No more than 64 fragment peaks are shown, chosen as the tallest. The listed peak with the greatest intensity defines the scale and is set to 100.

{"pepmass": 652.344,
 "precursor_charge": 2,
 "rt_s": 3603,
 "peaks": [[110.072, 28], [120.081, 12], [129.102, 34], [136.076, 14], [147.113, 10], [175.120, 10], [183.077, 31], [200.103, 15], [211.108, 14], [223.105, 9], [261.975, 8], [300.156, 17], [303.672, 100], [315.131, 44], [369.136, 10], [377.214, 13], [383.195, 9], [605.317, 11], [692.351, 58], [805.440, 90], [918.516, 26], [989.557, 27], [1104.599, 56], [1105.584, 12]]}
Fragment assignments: y(7) at 805.440, y(6) at 692.351, y(10) at 1104.599, b(3) at 315.131, b(2)-NH3 at 183.077, y(9) at 989.557, y(8) at 918.516, internal DAL at 300.156, b(2) at 200.103, y(3) at 377.214, y(5) at 605.317, b(4)-NH3 at 369.136, y(1) at 175.120
Top candidate: AQDALLSLDTTR (high, 99%)
PTMs: none
Elemental formula: C54H94N16O21
Explained intensity: 62%
Bond coverage: 8 of 11
Precursor neutral mass: 1302.673 Da
Order not shown by the fragments: A1-Q2, L8-D9

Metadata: Taxonomy: Streptococcus mutans serotype C. Recorded for this sample: material: cytoplasmic membrane; medium: Terleckyj defined medium; genotype: wild type. Proteins were cut into peptides with trypsin. MS/MS acquired on Q Exactive HF.